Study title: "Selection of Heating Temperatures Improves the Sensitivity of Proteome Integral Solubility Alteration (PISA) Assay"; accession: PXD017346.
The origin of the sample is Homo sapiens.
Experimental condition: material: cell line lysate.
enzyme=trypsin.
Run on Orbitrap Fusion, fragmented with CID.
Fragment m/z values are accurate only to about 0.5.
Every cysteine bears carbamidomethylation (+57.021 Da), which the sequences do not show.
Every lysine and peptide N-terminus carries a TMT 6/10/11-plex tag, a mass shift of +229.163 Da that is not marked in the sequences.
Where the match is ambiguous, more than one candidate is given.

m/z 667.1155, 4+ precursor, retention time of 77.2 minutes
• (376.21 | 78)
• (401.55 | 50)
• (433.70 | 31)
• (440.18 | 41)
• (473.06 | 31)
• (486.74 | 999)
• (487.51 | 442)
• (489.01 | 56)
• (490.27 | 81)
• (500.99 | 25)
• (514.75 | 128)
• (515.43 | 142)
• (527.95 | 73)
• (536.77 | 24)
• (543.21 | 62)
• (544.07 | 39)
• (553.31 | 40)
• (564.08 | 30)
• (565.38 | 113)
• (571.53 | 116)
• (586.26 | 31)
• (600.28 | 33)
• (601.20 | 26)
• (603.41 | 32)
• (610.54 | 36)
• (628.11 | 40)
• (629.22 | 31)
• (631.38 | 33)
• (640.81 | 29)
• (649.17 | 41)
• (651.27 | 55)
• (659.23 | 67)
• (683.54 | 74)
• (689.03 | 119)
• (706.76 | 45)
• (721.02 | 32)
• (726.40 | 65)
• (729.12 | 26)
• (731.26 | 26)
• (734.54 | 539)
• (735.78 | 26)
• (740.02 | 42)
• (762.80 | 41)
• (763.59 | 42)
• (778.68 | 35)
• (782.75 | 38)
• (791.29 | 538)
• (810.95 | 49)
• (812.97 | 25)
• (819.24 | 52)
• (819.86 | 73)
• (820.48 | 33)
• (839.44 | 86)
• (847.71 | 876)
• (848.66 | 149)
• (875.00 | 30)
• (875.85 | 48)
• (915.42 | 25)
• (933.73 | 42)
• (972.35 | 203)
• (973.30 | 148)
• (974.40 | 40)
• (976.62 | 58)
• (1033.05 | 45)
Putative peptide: ADTNLGNILLNVLIPPNMPCTR
Est. probability: 0.99
Molecular formula: C113[13C]4H198N31[15N]O34S2; Calculated monoisotopic mass: 2664.4294 Da; Explained intensity: 54%; Protein: Nuclear pore complex protein Nup50 (NUP50, Q9UKX7); Residues: 397-418; Observed mass: 2664.433 Da; Residues the ladder does not order: A1-N4, L5-N7, L10-V12, P15-R22
Fragment matches:
• (376.21 | 78) <?>
• (401.55 | 50) <?>
• (433.70 | 31) <?>
• (440.18 | 41) <?>
• (473.06 | 31) <?>
• (486.74 | 999) <y8++>
• (487.51 | 442) <?>
• (489.01 | 56) <?>
• (490.27 | 81) <?>
• (500.99 | 25) <?>
• (514.75 | 128) <b8++>
• (515.43 | 142) <?>
• (527.95 | 73) <?>
• (536.77 | 24) <?>
• (543.21 | 62) <?>
• (544.07 | 39) <?>
• (553.31 | 40) <?>
• (564.08 | 30) <?>
• (565.38 | 113) <?>
• (571.53 | 116) <b9++>
• (586.26 | 31) <?>
• (600.28 | 33) <?>
• (601.20 | 26) <?>
• (603.41 | 32) <?>
• (610.54 | 36) <?>
• (628.11 | 40) <?>
• (629.22 | 31) <?>
• (631.38 | 33) <b4>
• (640.81 | 29) <?>
• (649.17 | 41) <?>
• (651.27 | 55) <?>
• (659.23 | 67) <?>
• (683.54 | 74) <?>
• (689.03 | 119) <?>
• (706.76 | 45) <?>
• (721.02 | 32) <?>
• (726.40 | 65) <?>
• (729.12 | 26) <?>
• (731.26 | 26) <?>
• (734.54 | 539) <b12++>
• (735.78 | 26) <?>
• (740.02 | 42) <?>
• (762.80 | 41) <?>
• (763.59 | 42) <?>
• (778.68 | 35) <?>
• (782.75 | 38) <?>
• (791.29 | 538) <b13++>
• (810.95 | 49) <?>
• (812.97 | 25) <?>
• (819.24 | 52) <?>
• (819.86 | 73) <?>
• (820.48 | 33) <?>
• (839.44 | 86) <?>
• (847.71 | 876) <b14++>
• (848.66 | 149) <?>
• (875.00 | 30) <?>
• (875.85 | 48) <?>
• (915.42 | 25) <b7>
• (933.73 | 42) <?>
• (972.35 | 203) <y8>
• (973.30 | 148) <y8 13C>
• (974.40 | 40) <?>
• (976.62 | 58) <?>
• (1033.05 | 45) <?>